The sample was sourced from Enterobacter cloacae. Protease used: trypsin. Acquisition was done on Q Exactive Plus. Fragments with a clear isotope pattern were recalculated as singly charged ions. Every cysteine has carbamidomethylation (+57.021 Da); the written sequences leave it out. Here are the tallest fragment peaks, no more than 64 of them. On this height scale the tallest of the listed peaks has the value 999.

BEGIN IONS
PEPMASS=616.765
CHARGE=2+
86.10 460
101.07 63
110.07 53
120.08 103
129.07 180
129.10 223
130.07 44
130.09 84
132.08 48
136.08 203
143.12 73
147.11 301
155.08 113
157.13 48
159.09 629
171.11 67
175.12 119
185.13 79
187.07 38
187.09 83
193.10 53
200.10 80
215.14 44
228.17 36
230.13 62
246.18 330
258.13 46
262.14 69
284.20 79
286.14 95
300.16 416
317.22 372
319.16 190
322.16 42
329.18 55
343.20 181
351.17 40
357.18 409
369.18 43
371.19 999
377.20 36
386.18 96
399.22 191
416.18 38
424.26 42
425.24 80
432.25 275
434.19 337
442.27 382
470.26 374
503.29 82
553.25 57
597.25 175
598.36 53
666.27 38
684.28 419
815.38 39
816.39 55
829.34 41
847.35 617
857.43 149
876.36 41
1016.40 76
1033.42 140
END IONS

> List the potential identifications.
AGAWYSYN(deam)GDK
Certainty: secure, 99%

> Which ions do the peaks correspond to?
[(159.09, "imm(W)"), (847.35, "y7"), (684.28, "y6"), (434.19, "y4"), (147.11, "y1"), (129.10, "y1-18"), (136.08, "imm(Y)"), (319.16, "y3"), (129.07, "b2"), (597.25, "y5"), (1033.42, "y8"), (386.18, "b4"), (130.09, "y1-17"), (200.10, "b3"), (1016.40, "y8-17"), (262.14, "y2"), (101.07, "a2"), (829.34, "y7-18"), (666.27, "y6-18"), (416.18, "y4-18")]

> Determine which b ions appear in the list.
b2, b3 and b4.